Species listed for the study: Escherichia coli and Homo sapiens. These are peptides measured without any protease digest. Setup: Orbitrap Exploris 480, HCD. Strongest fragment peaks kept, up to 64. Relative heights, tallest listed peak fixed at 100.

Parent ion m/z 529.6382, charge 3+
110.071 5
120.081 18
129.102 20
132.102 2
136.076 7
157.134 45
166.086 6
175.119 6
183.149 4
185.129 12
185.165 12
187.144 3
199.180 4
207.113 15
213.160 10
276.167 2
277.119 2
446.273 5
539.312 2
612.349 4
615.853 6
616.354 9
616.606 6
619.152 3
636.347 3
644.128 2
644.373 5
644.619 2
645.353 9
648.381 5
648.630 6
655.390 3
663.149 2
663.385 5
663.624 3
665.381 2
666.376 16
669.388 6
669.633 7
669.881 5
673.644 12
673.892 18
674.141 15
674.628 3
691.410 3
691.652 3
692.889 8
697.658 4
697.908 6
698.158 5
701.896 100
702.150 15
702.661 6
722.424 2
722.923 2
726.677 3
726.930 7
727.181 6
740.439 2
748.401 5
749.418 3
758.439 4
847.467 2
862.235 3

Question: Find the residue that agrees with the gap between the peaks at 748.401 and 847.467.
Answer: The gap is 99.066, which matches valine (V), residue mass 99.068.

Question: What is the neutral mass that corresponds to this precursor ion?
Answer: Multiplying (m/z − 1.00728) by 3 gives a neutral mass of 1585.893 Da.

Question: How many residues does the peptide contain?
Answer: Peptide length = 15 residues.

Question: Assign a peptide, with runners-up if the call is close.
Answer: {"AIATGGRIVPRFSEL": "near certain"}

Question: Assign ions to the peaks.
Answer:
- y1, 132.102
- y6, 748.401
- y7, 847.467
- y11 2+, 615.853
- y12 2+, 666.376
- y13 2+, 701.896
- y14 2+, 758.439
- b2, 185.129
- b8, 740.439
- y13-H2O 2+, 692.889
- a2, 157.134
- IV-CO internal, 185.165
- IV internal, 213.160
- immonium F, 120.081

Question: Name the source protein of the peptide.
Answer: T-complex protein 1 subunit epsilon (CCT5, P48643, Homo sapiens), residues 334 to 348.

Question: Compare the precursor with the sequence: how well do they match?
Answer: The calculated m/z is 529.6386, so the error is -0.8 ppm.

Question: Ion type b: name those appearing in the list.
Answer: b2 and b8.

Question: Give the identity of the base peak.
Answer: m/z 701.896 is labelled y13 2+, which refers to the last 13 residues (ATGGRIVPRFSEL), charge 2+.